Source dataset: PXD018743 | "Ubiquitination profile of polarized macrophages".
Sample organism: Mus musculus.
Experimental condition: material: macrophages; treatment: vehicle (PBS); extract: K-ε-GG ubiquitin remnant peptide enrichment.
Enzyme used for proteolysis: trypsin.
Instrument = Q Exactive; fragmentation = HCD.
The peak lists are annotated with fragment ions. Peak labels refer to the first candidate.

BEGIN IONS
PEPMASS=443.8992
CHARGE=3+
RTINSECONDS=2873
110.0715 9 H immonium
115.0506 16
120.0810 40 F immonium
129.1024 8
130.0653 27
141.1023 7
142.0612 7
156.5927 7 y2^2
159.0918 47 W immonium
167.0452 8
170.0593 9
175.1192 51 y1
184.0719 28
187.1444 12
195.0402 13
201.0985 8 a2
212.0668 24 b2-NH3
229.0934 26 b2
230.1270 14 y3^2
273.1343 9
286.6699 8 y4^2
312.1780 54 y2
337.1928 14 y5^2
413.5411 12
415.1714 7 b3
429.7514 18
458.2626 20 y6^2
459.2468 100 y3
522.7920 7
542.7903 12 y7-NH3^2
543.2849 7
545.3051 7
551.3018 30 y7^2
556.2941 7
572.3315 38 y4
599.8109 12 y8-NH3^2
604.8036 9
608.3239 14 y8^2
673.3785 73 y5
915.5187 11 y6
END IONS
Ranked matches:
1) NNWK[+114.0429]TLFHR (firm)
Chemical formula: C60H88N20O15
Theoretical neutral mass: 1328.6738 Da
Error: +1.5 ppm
Share of listed intensity explained: 74%
Bond coverage: 8 of 8
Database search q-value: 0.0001
Order taken from the database: none